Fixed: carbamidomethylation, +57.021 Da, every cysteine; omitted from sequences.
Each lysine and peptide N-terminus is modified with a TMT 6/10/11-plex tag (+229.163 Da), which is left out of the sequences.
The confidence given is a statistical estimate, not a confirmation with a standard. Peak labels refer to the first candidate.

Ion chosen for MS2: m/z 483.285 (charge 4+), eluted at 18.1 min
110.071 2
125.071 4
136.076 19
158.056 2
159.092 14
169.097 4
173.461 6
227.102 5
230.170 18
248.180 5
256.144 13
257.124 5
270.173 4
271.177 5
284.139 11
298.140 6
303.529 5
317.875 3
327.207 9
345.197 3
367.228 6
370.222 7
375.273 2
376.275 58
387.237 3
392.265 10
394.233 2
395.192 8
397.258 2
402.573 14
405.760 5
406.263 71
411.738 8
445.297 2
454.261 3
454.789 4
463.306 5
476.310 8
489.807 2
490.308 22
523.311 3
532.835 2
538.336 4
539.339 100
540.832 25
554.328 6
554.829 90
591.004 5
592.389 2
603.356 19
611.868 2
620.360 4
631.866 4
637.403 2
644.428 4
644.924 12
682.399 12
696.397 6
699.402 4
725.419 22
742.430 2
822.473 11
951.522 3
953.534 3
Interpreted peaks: 110.071 (immonium H), 136.076 (immonium Y), 159.092 (immonium W), 169.097 (internal-PA), 227.102 (internal-EP), 230.170 (whole tag), 256.144 (internal-PW-CO), 270.173 (y2++), 271.177 (b3+++), 284.139 (internal-PW), 298.140 (internal-PAE), 303.529 (b4+++), 327.207 (b5+++), 367.228 (b1), 370.222 (b6+++), 376.275 (y1), 395.192 (internal-PAEP), 397.258 (b3-H2O++), 402.573 (b7+++), 406.263 (b3++), 411.738 (y4++), 445.297 (internal-SK), 454.261 (b2), 454.789 (b4++), 490.308 (b5++), 539.339 (y2), 554.829 (b6++), 603.356 (b7++), 696.397 (b8++), 725.419 (y3), 822.473 (y4), 951.522 (y5)
Candidates, best first:
* HSKPAEPWYK - 99%
Mods: only the fixed ones; Molecular formula: C83[13C]12H143N18[15N]3O21; Matched intensity: 78%; Bonds covered: 9 of 9; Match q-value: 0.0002

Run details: The sample material stems from Homo sapiens. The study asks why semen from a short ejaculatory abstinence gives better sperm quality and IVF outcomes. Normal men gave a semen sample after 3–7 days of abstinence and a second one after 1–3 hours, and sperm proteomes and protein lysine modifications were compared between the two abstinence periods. The sample: material: sperm from semen; clinical group: normal. The protease here was trypsin. Fragmentation: HCD; instrument: Orbitrap Fusion.